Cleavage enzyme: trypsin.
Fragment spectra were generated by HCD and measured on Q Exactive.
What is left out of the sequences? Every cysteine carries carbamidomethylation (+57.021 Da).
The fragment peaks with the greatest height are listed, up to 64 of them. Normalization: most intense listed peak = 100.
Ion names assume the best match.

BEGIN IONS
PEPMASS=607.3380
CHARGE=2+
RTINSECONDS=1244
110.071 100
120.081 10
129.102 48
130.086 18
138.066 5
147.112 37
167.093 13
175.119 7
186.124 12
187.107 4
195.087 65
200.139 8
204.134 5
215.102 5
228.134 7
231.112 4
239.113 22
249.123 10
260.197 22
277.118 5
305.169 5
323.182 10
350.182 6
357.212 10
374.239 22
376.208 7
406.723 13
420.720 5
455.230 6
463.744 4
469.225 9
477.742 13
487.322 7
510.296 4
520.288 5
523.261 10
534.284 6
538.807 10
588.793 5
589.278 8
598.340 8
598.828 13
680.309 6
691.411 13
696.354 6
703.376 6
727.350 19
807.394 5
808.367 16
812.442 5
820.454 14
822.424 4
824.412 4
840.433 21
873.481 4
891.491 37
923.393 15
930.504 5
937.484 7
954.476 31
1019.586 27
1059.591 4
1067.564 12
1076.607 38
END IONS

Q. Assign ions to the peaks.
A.
mz,ion
110.07,immonium H
120.08,immonium F
129.10,y1-H2O+
130.09,y1-NH3+
147.11,y1+
167.09,a2+
186.12,internal GK
195.09,b2+
200.14,internal KA
228.13,internal IN
260.20,y2+
305.17,b3-H2O+
323.18,b3+
357.21,y3-NH3+
374.24,y3+
376.21,b4-H2O+
420.72,b8++
469.23,b9-NH3++
477.74,b9++
487.32,y4+
510.30,y9++
523.26,b5+
534.28,b10++
538.81,y10++
598.83,prec-NH3++
691.41,y6+
727.35,b7+
812.44,a8+
820.45,y7+
822.42,b8-H2O+
840.43,b8+
873.48,y8-H2O+
891.49,y8+
954.48,b9+
1019.59,y9+
1067.56,b10+
1076.61,y10+

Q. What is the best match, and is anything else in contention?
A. HGKAEGFINLK
Match confidence: 0.99

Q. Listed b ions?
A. b2, b3, b5, b7, b8, b9 and b10.